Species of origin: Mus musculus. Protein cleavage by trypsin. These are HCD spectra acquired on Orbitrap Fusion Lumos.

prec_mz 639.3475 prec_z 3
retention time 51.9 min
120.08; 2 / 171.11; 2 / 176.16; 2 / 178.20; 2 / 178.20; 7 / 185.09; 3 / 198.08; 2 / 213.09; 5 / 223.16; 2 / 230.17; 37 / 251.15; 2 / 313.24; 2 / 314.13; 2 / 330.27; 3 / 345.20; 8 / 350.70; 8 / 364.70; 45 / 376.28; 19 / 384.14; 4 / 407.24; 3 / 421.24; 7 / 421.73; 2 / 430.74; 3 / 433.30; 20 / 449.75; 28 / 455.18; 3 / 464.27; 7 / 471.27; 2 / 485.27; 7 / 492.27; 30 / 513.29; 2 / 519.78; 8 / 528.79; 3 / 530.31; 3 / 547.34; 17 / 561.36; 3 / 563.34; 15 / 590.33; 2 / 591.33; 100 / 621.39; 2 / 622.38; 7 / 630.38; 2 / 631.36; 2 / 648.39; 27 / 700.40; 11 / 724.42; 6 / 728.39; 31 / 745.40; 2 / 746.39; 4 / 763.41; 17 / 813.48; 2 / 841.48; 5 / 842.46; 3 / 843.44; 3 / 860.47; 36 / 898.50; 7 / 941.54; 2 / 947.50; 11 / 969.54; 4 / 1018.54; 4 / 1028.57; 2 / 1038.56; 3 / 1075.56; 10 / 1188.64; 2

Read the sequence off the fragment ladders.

The uncharged mass of the precursor at m/z 639.3475 (3+) is 1915.021 Da.

Beginning at water plus a proton (19.018), read the y ions from the C-terminus:
y1 376.28: +357.26 = K(+229.16)
y2 433.30: +57.02 = G
y3 547.34: +114.04 = N
y4 648.39: +101.05 = T
y5 763.41: +115.02 = D
y6 860.47: +97.06 = P
y7 947.50: +87.03 = S
y8 1018.54: +71.04 = A
y9 1075.56: +57.02 = G
y10 1188.64: +113.08 = L/I
Spacing between the final y ion and MH+: 727.39 = unidentified residues

b series | from N-terminus | start H+ (1.007):
b1 345.20: +344.19 = D with the terminal +229.16
b2 492.27: +147.07 = F
b3 591.33: +99.06 = V
b4 728.39: +137.06 = H
b5 841.48: +113.09 = L/I
b6 898.50: +57.02 = G
b7 969.54: +71.04 = A

Result: [TMT6plex]-DFVHLGASPDTNGK[TMT6plex], 1915.021 Da (calculated). Telling L from I takes more than these masses.

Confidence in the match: 99%
Assignments: 591.33 = b3, 364.70 = b4^2, 230.17 = cleaved tag, 860.47 = y6, 728.39 = b4, 492.27 = b2, 449.75 = b6^2, 648.39 = y4, 433.30 = y2, 376.28 = y1, 763.41 = y5, 547.34 = y3, 563.34 = a3, 700.40 = a4, 947.50 = y7, 1075.56 = y9, 345.20 = b1, 519.78 = b8-H2O^2, 898.50 = b6, 421.24 = b5^2, 485.27 = b7^2, 464.27 = a2, 841.48 = b5, 213.09 = internal PD, 969.54 = b7, 1018.54 = y8, 746.39 = y5-NH3, 185.09 = internal SP, 530.31 = y3-NH3, 528.79 = b8^2, 430.74 = y6^2, 842.46 = y6-H2O, 1038.56 = b8-H2O, 843.44 = y6-NH3, 630.38 = y4-H2O, 941.54 = a7, 251.15 = internal HL, 171.11 = internal LG, 120.08 = imm. F, 813.48 = a5, 421.73 = y6-H2O^2, 745.40 = y5-H2O, 1188.64 = y10, 631.36 = y4-NH3, 314.13 = internal PDT, 223.16 = internal HL-CO